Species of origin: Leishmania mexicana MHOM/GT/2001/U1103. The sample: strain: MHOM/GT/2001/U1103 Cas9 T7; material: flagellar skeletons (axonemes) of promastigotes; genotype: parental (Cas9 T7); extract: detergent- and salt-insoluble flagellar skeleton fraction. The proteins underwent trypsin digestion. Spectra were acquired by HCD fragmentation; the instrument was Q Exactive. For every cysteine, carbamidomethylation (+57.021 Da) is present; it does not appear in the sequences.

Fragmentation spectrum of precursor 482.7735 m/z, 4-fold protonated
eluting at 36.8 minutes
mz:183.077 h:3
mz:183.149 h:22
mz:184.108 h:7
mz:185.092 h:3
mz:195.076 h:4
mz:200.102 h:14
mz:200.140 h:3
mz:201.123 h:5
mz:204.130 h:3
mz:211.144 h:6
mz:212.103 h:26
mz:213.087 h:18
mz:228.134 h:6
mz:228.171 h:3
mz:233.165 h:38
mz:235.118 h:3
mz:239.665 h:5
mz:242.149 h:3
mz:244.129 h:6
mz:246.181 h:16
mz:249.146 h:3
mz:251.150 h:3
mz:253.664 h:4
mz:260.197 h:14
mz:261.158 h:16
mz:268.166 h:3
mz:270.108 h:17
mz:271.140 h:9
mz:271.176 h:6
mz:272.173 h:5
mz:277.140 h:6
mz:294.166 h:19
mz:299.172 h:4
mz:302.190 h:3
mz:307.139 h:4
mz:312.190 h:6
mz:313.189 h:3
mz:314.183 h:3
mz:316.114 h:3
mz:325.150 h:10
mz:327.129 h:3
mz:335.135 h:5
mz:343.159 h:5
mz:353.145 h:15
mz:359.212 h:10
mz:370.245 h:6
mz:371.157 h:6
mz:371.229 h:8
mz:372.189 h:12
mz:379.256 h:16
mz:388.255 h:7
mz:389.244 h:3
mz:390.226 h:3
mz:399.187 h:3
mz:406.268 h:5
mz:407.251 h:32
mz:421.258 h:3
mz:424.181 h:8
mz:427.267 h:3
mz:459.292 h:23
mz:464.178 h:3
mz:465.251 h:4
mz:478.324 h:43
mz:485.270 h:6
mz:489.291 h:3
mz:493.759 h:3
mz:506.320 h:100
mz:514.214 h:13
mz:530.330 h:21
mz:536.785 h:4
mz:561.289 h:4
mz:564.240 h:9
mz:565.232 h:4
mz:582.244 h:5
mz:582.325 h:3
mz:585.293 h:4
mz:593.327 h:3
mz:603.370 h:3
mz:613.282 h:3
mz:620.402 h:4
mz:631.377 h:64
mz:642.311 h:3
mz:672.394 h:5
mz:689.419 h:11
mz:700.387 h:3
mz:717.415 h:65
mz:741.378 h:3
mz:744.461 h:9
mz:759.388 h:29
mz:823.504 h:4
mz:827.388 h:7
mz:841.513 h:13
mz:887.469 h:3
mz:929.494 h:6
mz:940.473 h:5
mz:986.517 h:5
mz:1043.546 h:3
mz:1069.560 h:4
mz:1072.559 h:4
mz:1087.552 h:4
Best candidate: RHIVPNPDGTPITAAQLK [99%]
Mods: none; Calculated monoisotopic mass: 1927.0639 Da; Error: +0.5 ppm; Share of listed intensity explained: 70%; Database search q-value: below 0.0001; From protein: DM10 domain-containing protein (LMXM_27_0870, E9AYY9); Measured neutral mass: 1927.065 Da
Matched peaks:
  183.149 int PI-CO
  184.108 int PN-CO
  185.092 int PD-CO
  200.102 int AQ
  204.130 b3++
  211.144 int PI
  212.103 int PN
  213.087 int PD
  242.149 int QL
  244.129 int TAA
  251.150 int HI
  253.664 b4++
  260.197 y2+
  270.108 int PDG
  271.140 int AAQ
  277.140 b2-NH3+
  294.166 b2+
  302.190 b5++
  312.190 int TPI
  313.189 int AQL
  327.129 int NPD
  359.212 b6++
  370.245 y3-H2O+
  371.157 int PDGT
  371.229 y3-NH3+
  372.189 int TAAQ
  379.256 a3+
  388.255 y3+
  389.244 b3-H2O+
  390.226 b3-NH3+
  407.251 b3+
  421.258 y8++
  424.181 int PNPD
  459.292 y4+
  465.251 b8++
  478.324 a4+
  489.291 b4-NH3+
  493.759 b9++
  506.320 b4+
  530.330 y5+
  582.325 int PITAAQ
  603.370 b5+
  631.377 y6+
  689.419 a6+
  700.387 b6-NH3+
  717.415 b6+
  744.461 y7+
  823.504 y8-H2O+
  841.513 y8+
  929.494 b8+
  986.517 b9+
  1069.560 b10-H2O+